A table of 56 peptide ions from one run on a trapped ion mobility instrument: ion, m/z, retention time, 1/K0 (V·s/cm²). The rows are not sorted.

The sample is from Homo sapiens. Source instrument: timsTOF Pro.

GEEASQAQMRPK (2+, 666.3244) RT 14.8 min; 1/K0 = 0.999
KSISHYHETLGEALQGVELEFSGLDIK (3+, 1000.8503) RT 84.8 min; 1/K0 = 1.104
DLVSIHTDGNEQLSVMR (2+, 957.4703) RT 60.1 min; 1/K0 = 1.140
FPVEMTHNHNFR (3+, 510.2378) RT 34.1 min; 1/K0 = 0.813
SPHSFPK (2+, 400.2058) RT 3.5 min; 1/K0 = 0.761
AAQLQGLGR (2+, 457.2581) RT 28.3 min; 1/K0 = 0.797
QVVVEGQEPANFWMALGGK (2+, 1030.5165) RT 83.4 min; 1/K0 = 1.168
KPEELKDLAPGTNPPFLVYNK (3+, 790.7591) RT 63.4 min; 1/K0 = 0.965
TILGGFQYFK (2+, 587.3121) RT 71.2 min; 1/K0 = 0.918
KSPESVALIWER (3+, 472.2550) RT 53.7 min; 1/K0 = 0.803
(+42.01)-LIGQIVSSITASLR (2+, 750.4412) RT 101.0 min; 1/K0 = 1.029
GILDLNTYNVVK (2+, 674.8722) RT 71.5 min; 1/K0 = 0.989
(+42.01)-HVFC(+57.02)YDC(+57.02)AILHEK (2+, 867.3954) RT 69.5 min; 1/K0 = 1.111
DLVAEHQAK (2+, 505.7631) RT 15.9 min; 1/K0 = 0.864
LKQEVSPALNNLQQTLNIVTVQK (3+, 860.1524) RT 78.0 min; 1/K0 = 1.020
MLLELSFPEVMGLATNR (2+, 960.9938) RT 103.9 min; 1/K0 = 1.171
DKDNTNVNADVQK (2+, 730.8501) RT 17.9 min; 1/K0 = 0.977
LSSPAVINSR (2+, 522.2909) RT 33.9 min; 1/K0 = 0.858
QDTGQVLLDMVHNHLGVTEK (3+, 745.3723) RT 71.8 min; 1/K0 = 0.947
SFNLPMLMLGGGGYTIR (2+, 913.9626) RT 99.6 min; 1/K0 = 1.108
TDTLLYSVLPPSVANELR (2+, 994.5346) RT 95.5 min; 1/K0 = 1.191
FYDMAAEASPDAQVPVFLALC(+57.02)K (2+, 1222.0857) RT 94.6 min; 1/K0 = 1.346
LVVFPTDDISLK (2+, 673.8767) RT 75.8 min; 1/K0 = 0.984
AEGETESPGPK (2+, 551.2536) RT 12.9 min; 1/K0 = 0.841
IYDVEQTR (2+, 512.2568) RT 28.6 min; 1/K0 = 0.860
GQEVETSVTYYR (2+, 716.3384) RT 38.6 min; 1/K0 = 0.997
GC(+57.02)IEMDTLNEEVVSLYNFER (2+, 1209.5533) RT 95.3 min; 1/K0 = 1.286
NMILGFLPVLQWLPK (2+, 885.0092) RT 112.7 min; 1/K0 = 1.104
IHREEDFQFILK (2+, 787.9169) RT 50.4 min; 1/K0 = 1.097
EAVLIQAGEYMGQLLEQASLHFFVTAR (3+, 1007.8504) RT 114.4 min; 1/K0 = 1.147
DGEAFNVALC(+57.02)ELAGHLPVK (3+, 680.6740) RT 92.4 min; 1/K0 = 0.891
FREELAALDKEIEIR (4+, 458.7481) RT 61.5 min; 1/K0 = 0.780
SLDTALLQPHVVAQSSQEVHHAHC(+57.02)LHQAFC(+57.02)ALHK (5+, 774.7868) RT 53.2 min; 1/K0 = 0.987
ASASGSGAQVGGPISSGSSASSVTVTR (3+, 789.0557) RT 42.6 min; 1/K0 = 1.016
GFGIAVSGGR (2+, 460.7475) RT 40.7 min; 1/K0 = 0.821
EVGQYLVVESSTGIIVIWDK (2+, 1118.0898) RT 94.0 min; 1/K0 = 1.278
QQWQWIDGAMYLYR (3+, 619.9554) RT 88.0 min; 1/K0 = 0.900
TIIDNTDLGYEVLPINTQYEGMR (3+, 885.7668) RT 88.0 min; 1/K0 = 0.997
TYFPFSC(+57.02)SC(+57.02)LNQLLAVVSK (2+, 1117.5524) RT 105.6 min; 1/K0 = 1.254
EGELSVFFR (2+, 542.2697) RT 68.6 min; 1/K0 = 0.874
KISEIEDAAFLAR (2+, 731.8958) RT 54.8 min; 1/K0 = 1.040
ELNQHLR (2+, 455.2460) RT 12.6 min; 1/K0 = 0.810
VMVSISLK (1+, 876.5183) RT 51.9 min; 1/K0 = 1.127
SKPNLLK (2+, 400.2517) RT 9.6 min; 1/K0 = 0.798
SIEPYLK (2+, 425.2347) RT 37.2 min; 1/K0 = 0.830
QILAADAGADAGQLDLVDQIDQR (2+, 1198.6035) RT 78.5 min; 1/K0 = 1.292
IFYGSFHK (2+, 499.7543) RT 33.6 min; 1/K0 = 0.866
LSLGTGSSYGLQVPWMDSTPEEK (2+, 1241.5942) RT 86.9 min; 1/K0 = 1.270
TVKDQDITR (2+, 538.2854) RT 10.6 min; 1/K0 = 0.851
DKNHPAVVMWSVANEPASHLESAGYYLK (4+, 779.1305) RT 70.7 min; 1/K0 = 1.024
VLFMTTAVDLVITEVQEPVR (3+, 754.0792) RT 107.6 min; 1/K0 = 1.009
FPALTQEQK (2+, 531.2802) RT 36.9 min; 1/K0 = 0.879
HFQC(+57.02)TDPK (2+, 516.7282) RT 4.1 min; 1/K0 = 0.855
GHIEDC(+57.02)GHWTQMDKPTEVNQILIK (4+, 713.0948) RT 55.2 min; 1/K0 = 0.935
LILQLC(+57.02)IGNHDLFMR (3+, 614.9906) RT 63.0 min; 1/K0 = 0.868
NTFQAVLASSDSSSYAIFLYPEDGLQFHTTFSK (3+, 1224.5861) RT 101.2 min; 1/K0 = 1.169